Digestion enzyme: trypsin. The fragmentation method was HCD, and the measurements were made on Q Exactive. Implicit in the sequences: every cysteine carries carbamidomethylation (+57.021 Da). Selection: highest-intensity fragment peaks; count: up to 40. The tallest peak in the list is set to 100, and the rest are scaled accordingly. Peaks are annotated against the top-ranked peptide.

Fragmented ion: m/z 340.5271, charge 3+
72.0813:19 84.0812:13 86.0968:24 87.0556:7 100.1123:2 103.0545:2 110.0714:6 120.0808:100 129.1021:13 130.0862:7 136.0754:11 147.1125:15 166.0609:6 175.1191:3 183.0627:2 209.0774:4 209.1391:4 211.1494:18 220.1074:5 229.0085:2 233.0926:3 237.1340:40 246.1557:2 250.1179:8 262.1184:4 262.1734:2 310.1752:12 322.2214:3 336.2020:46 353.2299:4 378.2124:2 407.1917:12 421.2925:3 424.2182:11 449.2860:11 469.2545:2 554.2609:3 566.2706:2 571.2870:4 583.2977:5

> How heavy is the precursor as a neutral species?
By the relation M = (m/z − 1.00728) × 3, M is 1018.559 Da.

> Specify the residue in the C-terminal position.
Residue: lysine (K).

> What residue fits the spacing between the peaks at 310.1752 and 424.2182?
A gap of 114.0430 fits asparagine (N), residue mass 114.0429.

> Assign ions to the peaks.
imm(V) at 72.0813, imm(K-NH3) at 84.0812, imm(L/I) at 86.0968, imm(N) at 87.0556, imm(H) at 110.0714, imm(F) at 120.0808, y1-H2O at 129.1021, y1-NH3 at 130.0862, imm(Y) at 136.0754, y1 at 147.1125, a2 at 209.1391, b2 at 237.1340, FN internal at 262.1184, y2 at 310.1752, b3 at 336.2020, y3-NH3 at 407.1917, a4 at 421.2925, y3 at 424.2182, b4 at 449.2860, y4-NH3 at 554.2609, y4 at 571.2870

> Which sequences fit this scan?
VHVIFNYK
Conf.: 99%